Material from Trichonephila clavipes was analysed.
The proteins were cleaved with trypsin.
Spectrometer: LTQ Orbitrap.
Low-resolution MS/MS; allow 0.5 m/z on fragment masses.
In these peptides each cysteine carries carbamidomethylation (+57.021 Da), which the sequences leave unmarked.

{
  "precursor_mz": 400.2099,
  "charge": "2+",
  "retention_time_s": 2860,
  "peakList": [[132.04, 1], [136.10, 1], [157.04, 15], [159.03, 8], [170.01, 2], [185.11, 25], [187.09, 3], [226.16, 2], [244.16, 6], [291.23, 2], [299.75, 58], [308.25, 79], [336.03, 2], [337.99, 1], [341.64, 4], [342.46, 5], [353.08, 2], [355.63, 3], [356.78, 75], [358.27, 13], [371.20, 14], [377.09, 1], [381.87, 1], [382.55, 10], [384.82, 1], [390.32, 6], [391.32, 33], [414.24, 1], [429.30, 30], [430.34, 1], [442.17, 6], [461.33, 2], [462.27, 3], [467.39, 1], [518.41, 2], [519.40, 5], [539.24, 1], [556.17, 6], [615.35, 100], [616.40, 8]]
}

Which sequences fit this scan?
SPWANPK [0.99]

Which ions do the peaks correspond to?
157.04	a2
159.03	immonium W
185.11	b2
244.16	y2
308.25	y5++
356.78	y6++
358.27	y3
371.20	b3
391.32	parent-H2O++
429.30	y4
430.34	y4 M+1
442.17	b4
556.17	b5
615.35	y5
616.40	y5 M+1